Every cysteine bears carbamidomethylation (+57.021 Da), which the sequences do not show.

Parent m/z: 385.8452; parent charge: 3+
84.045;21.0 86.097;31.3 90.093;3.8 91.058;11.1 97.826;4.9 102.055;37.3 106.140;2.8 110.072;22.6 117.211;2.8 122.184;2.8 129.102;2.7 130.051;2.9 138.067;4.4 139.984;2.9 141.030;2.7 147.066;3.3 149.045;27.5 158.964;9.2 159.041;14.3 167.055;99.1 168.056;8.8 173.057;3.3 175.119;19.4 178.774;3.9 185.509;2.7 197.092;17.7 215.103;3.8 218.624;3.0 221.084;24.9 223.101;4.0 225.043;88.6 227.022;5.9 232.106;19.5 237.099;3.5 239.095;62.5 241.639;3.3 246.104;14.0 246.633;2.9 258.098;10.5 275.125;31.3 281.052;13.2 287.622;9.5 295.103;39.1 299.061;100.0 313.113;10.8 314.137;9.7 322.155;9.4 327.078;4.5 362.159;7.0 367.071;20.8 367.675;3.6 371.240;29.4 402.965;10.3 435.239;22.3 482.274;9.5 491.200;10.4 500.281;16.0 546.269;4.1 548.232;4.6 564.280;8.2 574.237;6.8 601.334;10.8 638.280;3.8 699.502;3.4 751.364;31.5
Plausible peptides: {"HHSETELM[Oxidation]R": "confident"}
Modified residues: oxidation on M8 | Calculated monoisotopic mass: 1154.5139 Da | Share of listed intensity explained: 31% | Bond coverage: 7 of 8 | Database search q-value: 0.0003 | From protein: Glycine dehydrogenase (decarboxylating) 1 (gcvP1, Q9I137) | Residues: 485-493
Fragment annotation: 175.12 (y1), 322.16 (y2), 435.24 (y3), 564.28 (y4), 275.13 (b2), 138.07 (b2(2+)), 362.16 (b3), 491.20 (b4), 246.10 (b4(2+)), 371.24 (y3-64), 500.28 (y4-64), 546.27 (y4-18), 601.33 (y5-64), 237.10 (b4-18(2+)), 574.24 (b5-18), 287.62 (b5-18(2+)), 84.05 (E-18 immonium), 86.10 (L/I immonium), 102.06 (E immonium), 110.07 (H immonium)

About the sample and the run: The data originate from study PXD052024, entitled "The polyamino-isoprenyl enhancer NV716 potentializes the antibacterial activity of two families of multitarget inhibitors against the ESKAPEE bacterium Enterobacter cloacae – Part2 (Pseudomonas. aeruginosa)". organism=Pseudomonas aeruginosa BWHPSA046. Recorded for this sample: strain: PAO1; material: total cell lysate; extract: streptavidin enrichment of desthiobiotin-clicked proteins. The peptides come from proteins digested with trypsin. Spectra from Q Exactive Plus. Note that fragments of known charge are reported as if singly charged.